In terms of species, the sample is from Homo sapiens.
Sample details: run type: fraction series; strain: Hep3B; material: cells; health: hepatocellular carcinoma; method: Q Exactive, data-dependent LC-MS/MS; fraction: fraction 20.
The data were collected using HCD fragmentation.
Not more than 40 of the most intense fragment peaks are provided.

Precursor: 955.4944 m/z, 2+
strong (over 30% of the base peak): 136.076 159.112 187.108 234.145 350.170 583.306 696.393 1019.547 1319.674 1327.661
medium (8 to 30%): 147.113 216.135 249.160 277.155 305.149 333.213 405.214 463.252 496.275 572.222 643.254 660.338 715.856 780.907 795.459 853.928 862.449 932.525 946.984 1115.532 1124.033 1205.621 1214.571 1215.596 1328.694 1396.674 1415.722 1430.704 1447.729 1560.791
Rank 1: SVYLQNWSHVLSYVSK
Match confidence: confident, 99%
Other contenders: nothing close
Modified residues: none
Calculated monoisotopic mass: 1908.9734 Da
Bond coverage: 14 of 15
Protein's organism: Homo sapiens
Measured neutral mass: 1908.974 Da
Order not fixed by the main ion series: S1-V2
Ion assignments:
147.113  y1
234.145  y2
333.213  y3
496.275  y4
583.306  y5
696.393  y6
795.459  y7
932.525  y8
1019.547  y9
1205.621  y10
1319.674  y11
660.338  y11++
1447.729  y12
1560.791  y13
780.907  y13++
862.449  y14++
187.108  b2
350.170  b3
463.252  b4
1115.532  b9
1327.661  b11
216.135  y2-H2O
1430.704  y12-NH3
715.856  y12-NH3++
853.928  y14-NH3++
159.112  a2
946.984  p-NH3++
249.160  internal YL-CO
277.155  internal YL
405.214  internal YLQ
136.076  Imm-Y